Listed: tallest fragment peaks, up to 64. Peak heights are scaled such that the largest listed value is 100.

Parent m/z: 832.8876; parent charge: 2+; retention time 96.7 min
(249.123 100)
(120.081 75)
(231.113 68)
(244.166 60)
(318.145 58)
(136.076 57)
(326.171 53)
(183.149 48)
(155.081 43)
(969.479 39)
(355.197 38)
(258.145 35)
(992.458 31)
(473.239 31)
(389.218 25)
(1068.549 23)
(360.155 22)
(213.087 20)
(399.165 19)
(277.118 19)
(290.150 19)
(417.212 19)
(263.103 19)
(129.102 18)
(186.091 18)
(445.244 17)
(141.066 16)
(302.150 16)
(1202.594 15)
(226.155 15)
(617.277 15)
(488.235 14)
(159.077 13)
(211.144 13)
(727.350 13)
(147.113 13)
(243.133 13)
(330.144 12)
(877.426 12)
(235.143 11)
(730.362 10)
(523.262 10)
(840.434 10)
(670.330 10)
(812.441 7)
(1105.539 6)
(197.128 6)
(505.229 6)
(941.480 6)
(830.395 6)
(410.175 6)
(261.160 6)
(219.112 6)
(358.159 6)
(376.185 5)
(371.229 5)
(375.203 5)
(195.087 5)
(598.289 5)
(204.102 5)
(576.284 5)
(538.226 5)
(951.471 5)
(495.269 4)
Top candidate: EFADPIDFIEDEPK - 99%
Modifications: none
Molecular formula: C76H109N15O27
Observed mass: 1663.761 Da
Peak identities:
a2: 249.123
imm(F): 120.081
y2: 244.166
internal DPI: 326.171
y3-H2O: 355.197
y8: 992.458
internal PIDF: 473.239
b2: 277.118
y1-H2O: 129.102
y10: 1202.594
y2-H2O: 226.155
y5: 617.277
y4: 488.235
y1: 147.113
b3-H2O: 330.144
y7: 877.426
y6: 730.362
y9: 1105.539
internal DFIE: 505.229
internal IED: 358.159
internal IDF: 376.185

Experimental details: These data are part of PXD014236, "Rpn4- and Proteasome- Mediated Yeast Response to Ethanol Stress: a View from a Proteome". Material from Saccharomyces cerevisiae was analysed. The sample: medium: YPD. Peptides were produced with trypsin as the protease. Instrument used: Q Exactive HF.